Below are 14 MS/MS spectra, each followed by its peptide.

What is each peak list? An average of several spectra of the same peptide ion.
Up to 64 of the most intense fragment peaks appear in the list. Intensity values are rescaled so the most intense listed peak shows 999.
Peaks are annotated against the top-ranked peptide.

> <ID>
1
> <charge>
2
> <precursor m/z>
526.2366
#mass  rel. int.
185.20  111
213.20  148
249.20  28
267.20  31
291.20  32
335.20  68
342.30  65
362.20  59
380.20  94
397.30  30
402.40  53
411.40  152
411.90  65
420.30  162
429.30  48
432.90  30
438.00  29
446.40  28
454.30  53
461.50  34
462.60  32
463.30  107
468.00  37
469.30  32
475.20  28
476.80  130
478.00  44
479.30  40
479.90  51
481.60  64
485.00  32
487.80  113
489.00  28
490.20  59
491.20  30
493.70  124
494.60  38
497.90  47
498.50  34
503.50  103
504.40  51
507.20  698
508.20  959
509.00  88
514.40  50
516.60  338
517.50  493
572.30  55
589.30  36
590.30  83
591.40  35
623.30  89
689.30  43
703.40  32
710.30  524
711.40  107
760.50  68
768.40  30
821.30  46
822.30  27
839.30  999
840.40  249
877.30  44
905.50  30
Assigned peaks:
335.20	y2 +C[+57.0215]R
463.30	y3 +Q
623.30	y4 +C[+57.0215]
710.30	y5 +S
839.30	y6 +E
420.30	y6²⁺
476.80	y7²⁺ +I
213.20	b2 +VI
342.30	b3 +E
429.30	b4 +S
589.30	b5 +C[+57.0215]
877.30	b7 +QC[+57.0215]
821.30	y6-H2O
185.20	a2
411.40	y6-H2O²⁺ or b4-H2O
517.50	parent-H2O²⁺
711.40	y5 13C
840.40	y6 13C
ID: VIESC[+57.0215]QC[+57.0215]R
Certainty: 0.99
Alternatives: none close
Modifications: carbamidomethylation on C5 and carbamidomethylation on C7 | Explained intensity: 47%

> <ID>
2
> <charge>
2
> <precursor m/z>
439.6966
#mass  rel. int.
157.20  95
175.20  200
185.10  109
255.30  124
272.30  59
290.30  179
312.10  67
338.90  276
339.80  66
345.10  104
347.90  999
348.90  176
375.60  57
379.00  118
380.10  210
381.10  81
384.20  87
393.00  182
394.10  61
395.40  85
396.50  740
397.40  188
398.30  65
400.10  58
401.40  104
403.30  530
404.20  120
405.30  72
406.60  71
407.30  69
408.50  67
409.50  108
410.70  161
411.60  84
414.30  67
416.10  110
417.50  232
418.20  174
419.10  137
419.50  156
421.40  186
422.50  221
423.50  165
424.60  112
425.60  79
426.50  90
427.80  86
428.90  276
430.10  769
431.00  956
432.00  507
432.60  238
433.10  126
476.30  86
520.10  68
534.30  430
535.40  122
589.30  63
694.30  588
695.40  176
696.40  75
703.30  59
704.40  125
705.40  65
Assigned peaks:
175.20	y1 +R
290.30	y2 +D
403.30	y3 +L
534.30	y4 +M
694.30	y5 +C[+57.0215]
347.90	y5²⁺
396.50	y6²⁺ +P
185.10	b2 +SP
345.10	b3 +C[+57.0215]
476.30	b4 +M
589.30	b5 +L
704.40	b6 +D
157.20	a2 or y1-H2O
431.00	parent-H2O²⁺
404.20	y3 13C
535.40	y4 13C
695.40	y5 13C
705.40	b6 13C
ID: SPC[+57.0215]MLDR
Certainty: 0.99
Alternatives: none close
Modifications: carbamidomethylation on C3 | Explained intensity: 46%

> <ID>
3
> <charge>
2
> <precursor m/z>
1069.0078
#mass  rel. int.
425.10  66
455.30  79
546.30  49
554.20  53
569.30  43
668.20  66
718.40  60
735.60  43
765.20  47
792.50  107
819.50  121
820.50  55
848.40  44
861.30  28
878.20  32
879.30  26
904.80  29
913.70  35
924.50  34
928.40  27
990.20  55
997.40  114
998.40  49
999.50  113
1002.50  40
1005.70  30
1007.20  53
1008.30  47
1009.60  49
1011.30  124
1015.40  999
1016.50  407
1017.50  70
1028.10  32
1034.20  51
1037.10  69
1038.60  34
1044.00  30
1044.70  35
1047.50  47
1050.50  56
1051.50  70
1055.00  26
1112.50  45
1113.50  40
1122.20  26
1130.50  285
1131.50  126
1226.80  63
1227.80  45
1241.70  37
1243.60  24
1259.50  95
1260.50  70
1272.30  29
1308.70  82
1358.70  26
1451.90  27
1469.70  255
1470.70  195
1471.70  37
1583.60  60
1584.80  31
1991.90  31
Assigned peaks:
546.30	y4
718.40	y6 +GD
819.50	y7 +T
1015.40	y9 +PV
1130.50	y10 +D
1259.50	y11 +E
1469.70	y13 +PL
1583.60	y14 +N
792.50	y14²⁺
425.10	b4
554.20	b5 +E
668.20	b6 +N
765.20	b7 +P
878.20	b8 +L
997.40	y9-H2O
1112.50	y10-H2O
861.30	b8-NH3
820.50	y7 13C
1016.50	y9 13C
1131.50	y10 13C
1260.50	y11 13C
1470.70	y13 13C
ID: Q[-17.0265]AEIENPLEDPVTGDYVHK
Certainty: 0.99
Alternatives: none close
Modifications: cyclisation to pyroglutamate on Q1 | Explained intensity: 63%

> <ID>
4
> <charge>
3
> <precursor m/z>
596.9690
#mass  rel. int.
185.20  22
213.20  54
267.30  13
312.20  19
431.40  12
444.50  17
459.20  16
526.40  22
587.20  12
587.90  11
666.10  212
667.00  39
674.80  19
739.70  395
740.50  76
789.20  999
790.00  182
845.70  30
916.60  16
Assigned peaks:
666.10	y11²⁺
739.70	y12²⁺ +F
789.20	y13²⁺ +V
526.40	y13³⁺
845.70	y14²⁺ +L
213.20	b2 +VL
312.20	b3 +V
185.20	a2
ID: VLVFPMEGSHWLSMR
Certainty: 0.90
Alternatives: none close
Modifications: none | Explained intensity: 81%

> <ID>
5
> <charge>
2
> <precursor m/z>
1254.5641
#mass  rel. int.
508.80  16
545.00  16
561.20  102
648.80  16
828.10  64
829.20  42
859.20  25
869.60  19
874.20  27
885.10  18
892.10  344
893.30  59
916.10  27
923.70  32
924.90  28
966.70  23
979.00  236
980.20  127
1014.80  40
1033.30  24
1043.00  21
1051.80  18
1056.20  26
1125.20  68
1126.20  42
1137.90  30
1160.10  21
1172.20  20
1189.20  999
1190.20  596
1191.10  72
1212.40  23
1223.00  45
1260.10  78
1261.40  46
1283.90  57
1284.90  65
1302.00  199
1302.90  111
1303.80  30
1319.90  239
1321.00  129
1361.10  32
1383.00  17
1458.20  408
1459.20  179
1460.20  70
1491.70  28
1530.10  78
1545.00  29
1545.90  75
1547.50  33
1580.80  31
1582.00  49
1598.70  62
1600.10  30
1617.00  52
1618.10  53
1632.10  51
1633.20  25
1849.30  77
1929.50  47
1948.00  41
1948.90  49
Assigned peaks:
561.20	y5
892.10	y8 +PM[+15.9949]S
1189.20	y11 +PLS
1545.90	y15
1056.20	y20²⁺
1319.90	b12
1948.00	b18
859.20	b7-NH3
1033.30	b9-NH3
1598.70	b15-H2O
1190.20	y11 13C
1321.00	b12 13C
1948.90	b18 13C
ID: YAYFNGC[+57.0215]SSPTAPLSPM[+15.9949]SPPGYK
Certainty: 0.99
Alternatives: none close
Modifications: carbamidomethylation on C7 and oxidation on M17 | Explained intensity: 47%

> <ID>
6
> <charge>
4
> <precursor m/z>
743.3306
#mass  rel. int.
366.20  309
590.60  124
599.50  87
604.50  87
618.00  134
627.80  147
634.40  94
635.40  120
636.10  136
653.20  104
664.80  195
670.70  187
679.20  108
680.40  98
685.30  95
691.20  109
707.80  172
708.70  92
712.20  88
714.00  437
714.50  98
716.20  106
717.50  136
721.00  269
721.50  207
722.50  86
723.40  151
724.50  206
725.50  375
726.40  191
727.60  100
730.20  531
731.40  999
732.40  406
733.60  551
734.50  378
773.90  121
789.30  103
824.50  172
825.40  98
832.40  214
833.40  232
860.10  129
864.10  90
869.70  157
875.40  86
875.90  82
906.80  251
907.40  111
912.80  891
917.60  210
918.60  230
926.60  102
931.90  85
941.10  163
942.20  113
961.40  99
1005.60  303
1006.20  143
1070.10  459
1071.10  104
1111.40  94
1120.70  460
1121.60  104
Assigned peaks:
634.40	y6
731.40	y7 +P
366.20	y7²⁺
832.40	y8 +T
961.40	y9 +E
926.60	y17²⁺
716.20	b6
941.10	b17²⁺
1005.60	b18²⁺ +E
1070.10	b19²⁺ +E
714.00	b19³⁺
1120.70	b20²⁺ +T
618.00	b11²⁺ or y17³⁺
732.40	y7 13C
ID: SEEEKLSTSQDAAC[+57.0215]KDTEETPESAEAK
Certainty: 0.99
Alternatives: none close
Modifications: carbamidomethylation on C14 | Explained intensity: 33%

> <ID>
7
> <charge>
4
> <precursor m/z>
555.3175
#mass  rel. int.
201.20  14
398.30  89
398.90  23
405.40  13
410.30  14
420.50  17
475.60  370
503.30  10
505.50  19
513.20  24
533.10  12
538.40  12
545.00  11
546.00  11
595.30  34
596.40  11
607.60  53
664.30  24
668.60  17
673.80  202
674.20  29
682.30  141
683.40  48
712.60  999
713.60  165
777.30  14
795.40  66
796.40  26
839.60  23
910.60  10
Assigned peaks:
712.60	y13²⁺
475.60	y13³⁺
513.20	y14³⁺ +I
673.80	y19³⁺
682.30	b7
795.40	b8 +I
398.30	b8²⁺
683.40	b7 13C
796.40	b8 13C
ID: VTPAVDVIPLPQPSDFLKPGK
Certainty: 0.90
Alternatives: none close
Modifications: none | Explained intensity: 79%

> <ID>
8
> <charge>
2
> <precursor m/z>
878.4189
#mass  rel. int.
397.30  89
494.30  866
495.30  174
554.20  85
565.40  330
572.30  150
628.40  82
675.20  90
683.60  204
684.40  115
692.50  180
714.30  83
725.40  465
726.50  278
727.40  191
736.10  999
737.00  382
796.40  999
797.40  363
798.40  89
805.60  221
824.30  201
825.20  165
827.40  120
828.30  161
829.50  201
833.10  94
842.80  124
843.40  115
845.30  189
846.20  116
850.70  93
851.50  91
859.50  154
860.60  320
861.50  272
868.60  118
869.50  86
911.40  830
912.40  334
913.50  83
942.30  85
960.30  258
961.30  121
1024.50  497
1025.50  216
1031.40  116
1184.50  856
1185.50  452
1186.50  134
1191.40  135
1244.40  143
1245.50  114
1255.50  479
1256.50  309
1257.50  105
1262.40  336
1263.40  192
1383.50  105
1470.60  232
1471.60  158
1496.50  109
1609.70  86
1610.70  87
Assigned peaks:
397.30	y3 +HLK
494.30	y4 +P
565.40	y5 +A
725.40	y6 +C[+57.0215]
796.40	y7 +A
911.40	y8 +D
1024.50	y9 +L
1184.50	y10 +C[+57.0215]
1255.50	y11 +A
628.40	y11²⁺
1383.50	y12 +Q
692.50	y12²⁺
1470.60	y13 +S
736.10	y13²⁺
572.30	b5
845.30	b7 +C[+57.0215]L
960.30	b8 +D
1031.40	b9 +A
1191.40	b10 +C[+57.0215]
1262.40	b11 +A
1496.50	b13 +PH
1609.70	b14 +L
554.20	b5-H2O
714.30	b6-H2O
827.40	b7-H2O
828.30	b7-NH3
942.30	b8-H2O
1244.40	b11-H2O
495.30	y4 13C
726.50	y6 13C
797.40	y7 13C
846.20	b7 13C
912.40	y8 13C
961.30	b8 13C
1025.50	y9 13C
1185.50	y10 13C
1256.50	y11 13C
1263.40	b11 13C
1471.60	y13 13C
1610.70	b14 13C
ID: VWSQAC[+57.0215]LDAC[+57.0215]APHLK
Certainty: 0.99
Alternatives: none close
Modifications: carbamidomethylation on C6 and carbamidomethylation on C10 | Explained intensity: 76%

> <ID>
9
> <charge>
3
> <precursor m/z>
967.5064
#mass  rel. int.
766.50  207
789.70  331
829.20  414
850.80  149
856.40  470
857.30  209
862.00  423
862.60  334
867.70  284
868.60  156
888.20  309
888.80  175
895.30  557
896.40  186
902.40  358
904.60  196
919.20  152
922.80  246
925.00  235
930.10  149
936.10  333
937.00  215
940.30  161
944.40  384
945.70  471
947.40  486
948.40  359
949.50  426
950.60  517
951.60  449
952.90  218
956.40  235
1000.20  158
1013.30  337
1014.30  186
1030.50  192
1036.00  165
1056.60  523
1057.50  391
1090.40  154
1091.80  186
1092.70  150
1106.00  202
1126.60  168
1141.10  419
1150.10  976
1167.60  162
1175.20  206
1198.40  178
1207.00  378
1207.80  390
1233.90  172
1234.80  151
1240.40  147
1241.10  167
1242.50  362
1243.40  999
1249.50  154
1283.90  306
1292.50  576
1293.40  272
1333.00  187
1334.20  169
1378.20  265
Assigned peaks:
902.40	y9
1030.50	y10 +Q
1167.60	y11 +H
888.20	y16²⁺
944.40	y17²⁺ +I
1056.60	y19²⁺ +SH
1106.00	y20²⁺ +V
1150.10	y21²⁺ +S
1207.00	y22²⁺ +D
1242.50	y23²⁺ +A
1126.60	b11
867.70	b16²⁺
936.10	b17²⁺ +H
1000.20	b18²⁺ +Q
862.00	y24³⁺ or b24³⁺
1013.30	b10 or y18²⁺
1292.50	b24²⁺ or y24²⁺
ID: SMVVADSVSHITQHLQHQALNSISVAK
Certainty: 0.99
Alternatives: none close
Modifications: none | Explained intensity: 32%

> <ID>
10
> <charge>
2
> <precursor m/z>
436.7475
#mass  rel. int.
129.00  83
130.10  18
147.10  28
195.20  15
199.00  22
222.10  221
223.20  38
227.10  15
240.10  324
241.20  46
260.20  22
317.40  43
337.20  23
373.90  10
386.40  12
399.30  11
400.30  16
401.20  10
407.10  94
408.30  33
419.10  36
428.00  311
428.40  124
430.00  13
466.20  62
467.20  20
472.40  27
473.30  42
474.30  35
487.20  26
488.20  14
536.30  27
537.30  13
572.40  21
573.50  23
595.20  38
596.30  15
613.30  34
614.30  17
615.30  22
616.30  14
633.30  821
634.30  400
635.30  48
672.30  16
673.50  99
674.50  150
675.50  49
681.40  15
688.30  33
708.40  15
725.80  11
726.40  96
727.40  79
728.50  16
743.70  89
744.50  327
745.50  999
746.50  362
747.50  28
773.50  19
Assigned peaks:
147.10	y1 +K
260.20	y2 +L
407.10	y3 +F
536.30	y4 +E
633.30	y5 +P
240.10	b2 +Q[-17.0265]K
337.20	b3 +P
466.20	b4 +E
613.30	b5 +F
726.40	b6 +L
129.00	y1-H2O
615.30	y5-H2O
222.10	b2-H2O
595.20	b5-H2O
428.00	parent-H2O²⁺
408.30	y3 13C
467.20	b4 13C
614.30	b5 13C
634.30	y5 13C
ID: Q[-17.0265]KPEFLK
Certainty: 0.99
Alternatives: none close
Modifications: cyclisation to pyroglutamate on Q1 | Explained intensity: 47%

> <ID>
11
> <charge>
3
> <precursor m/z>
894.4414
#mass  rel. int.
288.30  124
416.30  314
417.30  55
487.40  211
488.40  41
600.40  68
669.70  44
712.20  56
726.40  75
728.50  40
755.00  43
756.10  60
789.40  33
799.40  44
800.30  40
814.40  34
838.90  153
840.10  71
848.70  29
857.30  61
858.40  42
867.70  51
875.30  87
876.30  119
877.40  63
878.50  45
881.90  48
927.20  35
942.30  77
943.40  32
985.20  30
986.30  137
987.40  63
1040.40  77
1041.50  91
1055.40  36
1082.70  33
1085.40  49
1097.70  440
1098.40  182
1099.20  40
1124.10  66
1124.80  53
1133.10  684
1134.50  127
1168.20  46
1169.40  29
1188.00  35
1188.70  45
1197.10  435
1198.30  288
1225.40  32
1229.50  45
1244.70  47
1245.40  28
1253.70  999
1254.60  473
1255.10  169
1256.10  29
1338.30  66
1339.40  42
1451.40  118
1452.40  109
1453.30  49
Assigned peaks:
288.30	y2 +LR
416.30	y3 +Q
487.40	y4 +A
600.40	y5 +L
728.50	y6 +Q
1041.50	b18²⁺
1097.70	b19²⁺ +L
1197.10	b21²⁺ +AQ
1253.70	b22²⁺ +L
986.30	y17²⁺ or y8
417.30	y3 13C
488.40	y4 13C
ID: YCMQLAQIQEMIGSVEEQLAQLR
Certainty: 0.90
Alternatives: none close
Modifications: none | Explained intensity: 40%

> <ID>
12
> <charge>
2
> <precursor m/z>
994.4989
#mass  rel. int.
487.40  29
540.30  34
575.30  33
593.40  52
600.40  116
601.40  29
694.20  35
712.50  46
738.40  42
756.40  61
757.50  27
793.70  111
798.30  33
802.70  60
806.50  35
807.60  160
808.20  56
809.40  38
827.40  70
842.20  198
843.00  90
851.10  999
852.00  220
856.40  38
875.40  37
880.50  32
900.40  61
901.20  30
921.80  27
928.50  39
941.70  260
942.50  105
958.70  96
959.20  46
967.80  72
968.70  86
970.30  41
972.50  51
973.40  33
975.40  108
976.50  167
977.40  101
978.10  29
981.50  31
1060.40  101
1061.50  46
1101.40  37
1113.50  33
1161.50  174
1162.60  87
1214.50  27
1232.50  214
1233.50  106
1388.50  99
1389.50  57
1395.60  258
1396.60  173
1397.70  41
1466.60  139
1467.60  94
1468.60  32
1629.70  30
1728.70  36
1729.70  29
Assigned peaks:
600.40	y6
875.40	y8 +C[+57.0215]D
1060.40	y10 +AN
1161.50	y11 +T
1232.50	y12 +A
1395.60	y13 +Y
1466.60	y14 +A
851.10	y16²⁺ +PH
756.40	b7
827.40	b8 +A
928.50	b9 +T
1113.50	b11 +AN
1388.50	b13 +C[+57.0215]D
1629.70	b16 +LGA
1728.70	b17 +V
1214.50	y12-H2O
575.30	b6-H2O
738.40	b7-H2O
981.50	b10-H2O
601.40	y6 13C
757.50	b7 13C
1061.50	y10 13C
1162.60	y11 13C
1233.50	y12 13C
1389.50	b13 13C
1396.60	y13 13C
1467.60	y14 13C
1729.70	b17 13C
ID: STVPHAYATANC[+57.0215]DLGAVLK
Certainty: 0.99
Alternatives: none close
Modifications: carbamidomethylation on C12 | Explained intensity: 54%

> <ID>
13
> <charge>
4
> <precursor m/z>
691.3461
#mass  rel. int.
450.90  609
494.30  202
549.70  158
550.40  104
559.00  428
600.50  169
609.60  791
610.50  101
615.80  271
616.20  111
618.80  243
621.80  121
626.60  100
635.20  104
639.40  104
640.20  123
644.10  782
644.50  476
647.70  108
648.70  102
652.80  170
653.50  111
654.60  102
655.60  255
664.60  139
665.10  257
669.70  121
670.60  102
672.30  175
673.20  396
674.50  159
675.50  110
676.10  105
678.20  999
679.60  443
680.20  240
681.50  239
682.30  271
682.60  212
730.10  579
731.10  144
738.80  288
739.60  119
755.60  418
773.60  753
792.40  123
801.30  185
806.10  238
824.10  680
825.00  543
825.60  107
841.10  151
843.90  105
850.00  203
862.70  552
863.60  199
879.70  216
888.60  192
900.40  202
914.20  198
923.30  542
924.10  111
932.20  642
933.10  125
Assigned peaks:
644.10	y13²⁺
679.60	y14²⁺ +A
730.10	y15²⁺ +T
773.60	y16²⁺ +S
824.10	y17²⁺ +T
888.60	y18²⁺ +E
932.20	y19²⁺ +S
801.30	b7
900.40	b8 +V
450.90	b8²⁺
559.00	b10²⁺ +SE
609.60	b11²⁺ +T
738.80	b14²⁺ +STA
ID: NQRPSSMVSETSTAGTTSTLEAKPGPK
Certainty: 0.90
Alternatives: none close
Modifications: none | Explained intensity: 38%

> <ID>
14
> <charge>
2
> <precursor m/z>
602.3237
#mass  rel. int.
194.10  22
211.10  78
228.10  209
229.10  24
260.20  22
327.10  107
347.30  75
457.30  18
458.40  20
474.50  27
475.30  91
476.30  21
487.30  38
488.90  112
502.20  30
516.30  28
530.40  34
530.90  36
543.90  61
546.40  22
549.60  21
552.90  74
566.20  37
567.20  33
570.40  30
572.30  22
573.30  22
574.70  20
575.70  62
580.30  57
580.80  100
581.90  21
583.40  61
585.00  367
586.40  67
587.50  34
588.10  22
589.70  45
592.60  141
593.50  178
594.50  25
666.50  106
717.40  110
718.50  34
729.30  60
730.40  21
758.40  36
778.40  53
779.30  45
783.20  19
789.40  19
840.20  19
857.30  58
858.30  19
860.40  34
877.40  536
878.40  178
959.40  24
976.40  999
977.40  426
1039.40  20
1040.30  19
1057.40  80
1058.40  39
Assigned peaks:
260.20	y2 +LK
347.30	y3 +S
475.30	y4 +Q
717.40	y6 +LE
877.40	y7 +C[+57.0215]
976.40	y8 +V
488.90	y8²⁺
228.10	b2 +VQ
327.10	b3 +V
487.30	b4 +C[+57.0215]
729.30	b6 +LE
857.30	b7 +Q
1057.40	b9 +SL
586.40	y5-H2O
860.40	y7-NH3
959.40	y8-NH3
211.10	b2-NH3
1039.40	b9-H2O
572.30	a5
593.50	parent-H2O²⁺
476.30	y4 13C
587.50	y5-H2O 13C
718.50	y6 13C
730.40	b6 13C
858.30	b7 13C
878.40	y7 13C
977.40	y8 13C
1058.40	b9 13C
ID: VQVC[+57.0215]LEQSLK
Certainty: 0.99
Alternatives: none close
Modifications: carbamidomethylation on C4 | Explained intensity: 67%

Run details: Organism: Rattus norvegicus. Peptide fragmentation: CID. Fragments were measured at unit resolution, so match them within 0.5 m/z.